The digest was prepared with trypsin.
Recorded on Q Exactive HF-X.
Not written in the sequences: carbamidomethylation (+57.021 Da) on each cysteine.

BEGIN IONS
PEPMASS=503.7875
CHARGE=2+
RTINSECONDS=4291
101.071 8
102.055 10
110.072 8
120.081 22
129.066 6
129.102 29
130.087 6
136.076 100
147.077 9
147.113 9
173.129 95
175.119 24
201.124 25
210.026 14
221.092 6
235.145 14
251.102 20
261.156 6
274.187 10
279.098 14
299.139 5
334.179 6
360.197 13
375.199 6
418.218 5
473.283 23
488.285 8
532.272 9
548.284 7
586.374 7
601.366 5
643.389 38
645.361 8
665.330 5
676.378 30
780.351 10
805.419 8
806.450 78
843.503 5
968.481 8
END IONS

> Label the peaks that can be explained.
175.119: y1, 360.197: y3, 473.283: y4, 643.389: y6, 806.450: y7, 201.124: b2, 173.129: a2, 221.092: internal YG, 334.179: internal YGI, 101.071: Imm-Q, 136.076: Imm-Y

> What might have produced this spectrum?
TVYGIIGQR
Posterior probability: 99%
Not ruled out: none

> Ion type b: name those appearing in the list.
b2.

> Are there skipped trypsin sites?
None present.

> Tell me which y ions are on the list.
y1, y3, y4, y6 and y7.